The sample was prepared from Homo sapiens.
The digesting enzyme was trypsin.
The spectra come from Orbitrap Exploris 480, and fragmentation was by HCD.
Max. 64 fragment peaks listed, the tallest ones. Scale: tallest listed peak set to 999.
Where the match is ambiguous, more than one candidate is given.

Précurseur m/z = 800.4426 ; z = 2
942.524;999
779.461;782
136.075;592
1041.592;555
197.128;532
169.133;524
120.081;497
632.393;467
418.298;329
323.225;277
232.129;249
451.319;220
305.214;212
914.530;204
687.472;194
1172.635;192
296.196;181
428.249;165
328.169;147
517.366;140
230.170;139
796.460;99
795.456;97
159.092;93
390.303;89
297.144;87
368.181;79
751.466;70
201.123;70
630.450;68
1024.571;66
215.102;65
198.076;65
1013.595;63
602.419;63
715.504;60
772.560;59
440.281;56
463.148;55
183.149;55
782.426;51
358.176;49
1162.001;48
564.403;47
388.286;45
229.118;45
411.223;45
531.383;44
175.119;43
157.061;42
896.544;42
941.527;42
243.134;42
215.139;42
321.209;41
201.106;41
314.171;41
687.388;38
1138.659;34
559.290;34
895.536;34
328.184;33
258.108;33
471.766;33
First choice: (tmtpro)-LVDFYVMPVVN 99%
Molecular formula: C70[13C]7H119N13[15N]2O19S; Calculated monoisotopic mass: 1598.8703 Da; Share of listed intensity explained: 72%; Protein match: Carboxypeptidase B2 (CPB2, Q96IY4); Taxon: Homo sapiens; Neutral mass: 1598.871 Da
Assignments: 120.081: imm F; 136.075: imm Y; 169.133: internal-PV-28; 197.128: internal-PV; 215.102: y2-17; 232.129: y2; 296.196: internal-PVV; 305.214: intact tag; 314.171: y3-17; 328.169: internal-VMP; 390.303: a1; 411.223: y4-17; 418.298: b1; 428.249: y4; 517.366: b2; 559.290: y5; 632.393: b3; 751.466: a4; 779.461: b4; 914.530: a5; 942.524: b5; 1013.595: a6; 1041.592: b6; 1172.635: b7